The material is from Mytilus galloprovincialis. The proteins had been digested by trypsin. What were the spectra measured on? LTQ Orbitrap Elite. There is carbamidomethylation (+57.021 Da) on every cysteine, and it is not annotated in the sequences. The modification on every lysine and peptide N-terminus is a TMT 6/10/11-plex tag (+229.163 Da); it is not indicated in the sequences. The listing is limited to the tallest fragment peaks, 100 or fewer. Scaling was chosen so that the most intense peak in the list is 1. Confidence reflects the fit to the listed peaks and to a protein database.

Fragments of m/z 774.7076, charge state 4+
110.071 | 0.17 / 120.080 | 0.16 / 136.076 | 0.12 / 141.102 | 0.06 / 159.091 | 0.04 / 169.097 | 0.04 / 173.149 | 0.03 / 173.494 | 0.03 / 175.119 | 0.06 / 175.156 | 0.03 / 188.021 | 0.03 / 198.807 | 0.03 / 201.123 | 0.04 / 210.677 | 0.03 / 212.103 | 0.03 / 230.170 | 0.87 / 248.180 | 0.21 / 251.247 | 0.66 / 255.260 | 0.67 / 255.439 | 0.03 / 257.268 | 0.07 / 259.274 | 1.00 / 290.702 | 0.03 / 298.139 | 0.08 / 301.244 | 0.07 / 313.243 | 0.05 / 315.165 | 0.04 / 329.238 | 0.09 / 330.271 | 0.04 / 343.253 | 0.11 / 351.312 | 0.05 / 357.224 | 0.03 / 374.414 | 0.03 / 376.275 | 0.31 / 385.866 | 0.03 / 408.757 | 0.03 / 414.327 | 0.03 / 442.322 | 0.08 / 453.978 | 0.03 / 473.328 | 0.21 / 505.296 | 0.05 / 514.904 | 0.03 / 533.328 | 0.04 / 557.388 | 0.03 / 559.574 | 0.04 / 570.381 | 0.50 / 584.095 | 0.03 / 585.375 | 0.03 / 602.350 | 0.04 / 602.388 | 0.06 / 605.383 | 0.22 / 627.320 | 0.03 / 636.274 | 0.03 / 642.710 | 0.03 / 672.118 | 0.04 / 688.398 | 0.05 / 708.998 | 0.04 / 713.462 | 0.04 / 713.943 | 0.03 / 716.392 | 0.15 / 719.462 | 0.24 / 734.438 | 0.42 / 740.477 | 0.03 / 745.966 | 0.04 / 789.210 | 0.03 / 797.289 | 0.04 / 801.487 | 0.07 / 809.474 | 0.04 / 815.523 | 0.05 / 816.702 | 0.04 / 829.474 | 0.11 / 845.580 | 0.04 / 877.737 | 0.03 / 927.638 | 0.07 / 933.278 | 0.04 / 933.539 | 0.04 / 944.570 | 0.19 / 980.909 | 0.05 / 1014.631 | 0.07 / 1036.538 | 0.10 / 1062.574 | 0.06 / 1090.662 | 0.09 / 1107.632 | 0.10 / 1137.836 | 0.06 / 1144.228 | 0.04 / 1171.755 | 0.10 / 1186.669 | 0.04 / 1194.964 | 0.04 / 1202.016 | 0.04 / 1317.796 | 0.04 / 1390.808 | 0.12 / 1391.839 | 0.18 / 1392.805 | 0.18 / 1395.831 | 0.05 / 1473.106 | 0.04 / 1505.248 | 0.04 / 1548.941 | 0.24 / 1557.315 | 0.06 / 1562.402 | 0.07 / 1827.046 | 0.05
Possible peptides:
* GAFKVEINFPAEYPFKPPK - firm
Chemical formula: C139[13C]16H235N27[15N]4O34
Matched intensity: 24%
Cleavages seen: 8 of 18
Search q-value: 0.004
Protein match: E2 ubiquitin-conjugating enzyme (MGAL_10B004795, A0A8B6HL49)
Location: 49-67
Taxon: Mytilus galloprovincialis
Matched peaks: 120.080 [immonium F], 136.076 [immonium Y], 230.170 [cleaved tag], 376.275 [y1], 473.328 [y2], 505.296 [b3], 570.381 [y3], 927.638 [y4], 1090.662 [b6], 1171.755 [y6], 1317.796 [b8]